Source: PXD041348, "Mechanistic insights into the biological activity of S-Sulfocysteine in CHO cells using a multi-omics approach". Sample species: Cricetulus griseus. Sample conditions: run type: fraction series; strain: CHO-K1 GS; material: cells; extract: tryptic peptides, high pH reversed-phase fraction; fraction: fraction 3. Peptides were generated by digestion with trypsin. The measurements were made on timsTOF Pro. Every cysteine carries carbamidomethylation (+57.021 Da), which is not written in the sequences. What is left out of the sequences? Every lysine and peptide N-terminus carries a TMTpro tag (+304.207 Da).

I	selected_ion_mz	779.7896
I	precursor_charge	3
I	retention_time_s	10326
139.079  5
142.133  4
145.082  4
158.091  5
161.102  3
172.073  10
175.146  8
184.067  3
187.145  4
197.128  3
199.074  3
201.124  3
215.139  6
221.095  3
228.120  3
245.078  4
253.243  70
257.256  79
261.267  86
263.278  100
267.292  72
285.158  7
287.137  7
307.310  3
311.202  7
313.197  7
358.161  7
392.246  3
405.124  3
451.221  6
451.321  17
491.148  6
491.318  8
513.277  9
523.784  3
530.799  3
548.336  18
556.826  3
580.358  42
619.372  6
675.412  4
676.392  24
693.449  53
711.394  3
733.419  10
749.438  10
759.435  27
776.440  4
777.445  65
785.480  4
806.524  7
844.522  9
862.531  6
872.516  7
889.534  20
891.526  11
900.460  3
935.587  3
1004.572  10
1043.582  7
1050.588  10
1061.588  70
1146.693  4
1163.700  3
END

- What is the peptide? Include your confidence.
  - SVGAGTINGLLDELLEK - almost certain

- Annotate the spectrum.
  285.158: int. ING
287.137: int. GAGT
358.161: int. LDE
392.246: b1
451.321: y1
491.318: b2
548.336: b3
580.358: y2
619.372: b4
676.392: b5
693.449: y3
759.435: b6-H2O
777.445: b6
806.524: y4
872.516: b7-H2O
935.587: y5
1004.572: b8
1043.582: b9-H2O
1050.588: y6
1061.588: b9
1163.700: y7

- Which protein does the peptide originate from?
  Caspase-1 (H671_4g12475, A0A061I2S9), residues 185 to 201 (not unique: other genes encoding it, 2).